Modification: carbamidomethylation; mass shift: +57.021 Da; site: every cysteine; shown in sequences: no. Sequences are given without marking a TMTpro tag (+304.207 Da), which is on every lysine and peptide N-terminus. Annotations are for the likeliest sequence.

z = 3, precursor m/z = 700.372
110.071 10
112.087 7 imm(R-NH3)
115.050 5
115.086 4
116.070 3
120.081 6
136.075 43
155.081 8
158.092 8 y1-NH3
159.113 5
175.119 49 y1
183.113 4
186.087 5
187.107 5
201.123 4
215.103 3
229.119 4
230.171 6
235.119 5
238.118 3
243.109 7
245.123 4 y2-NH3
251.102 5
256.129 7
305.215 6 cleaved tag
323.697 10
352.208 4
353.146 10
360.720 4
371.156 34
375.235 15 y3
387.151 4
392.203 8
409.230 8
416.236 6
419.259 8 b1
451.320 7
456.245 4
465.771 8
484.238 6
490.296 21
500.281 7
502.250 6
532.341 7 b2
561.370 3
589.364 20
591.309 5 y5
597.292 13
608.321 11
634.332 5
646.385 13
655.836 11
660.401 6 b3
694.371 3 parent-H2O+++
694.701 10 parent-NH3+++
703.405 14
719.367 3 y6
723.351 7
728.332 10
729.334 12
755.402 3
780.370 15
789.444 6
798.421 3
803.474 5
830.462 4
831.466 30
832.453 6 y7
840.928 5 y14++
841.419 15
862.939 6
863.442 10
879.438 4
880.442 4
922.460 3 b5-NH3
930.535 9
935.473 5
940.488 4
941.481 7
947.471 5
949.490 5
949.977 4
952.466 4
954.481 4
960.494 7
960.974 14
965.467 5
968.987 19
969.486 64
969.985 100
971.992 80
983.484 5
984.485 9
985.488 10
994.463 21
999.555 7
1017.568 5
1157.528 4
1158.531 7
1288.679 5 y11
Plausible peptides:
1) NLQEQTVQLQSELSR with a sodium ion in place of a proton (+21.982 Da) (unlocalised) 40%
2) something unlisted 60%

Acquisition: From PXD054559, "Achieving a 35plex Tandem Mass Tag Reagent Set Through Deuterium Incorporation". Sample species: Homo sapiens. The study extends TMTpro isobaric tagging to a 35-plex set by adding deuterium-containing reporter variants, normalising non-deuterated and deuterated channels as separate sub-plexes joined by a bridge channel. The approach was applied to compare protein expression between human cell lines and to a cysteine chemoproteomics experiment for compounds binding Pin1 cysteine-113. Conditions of this sample: material: cells. Peptides were generated by digestion with trypsin. How were the ions fragmented? By HCD.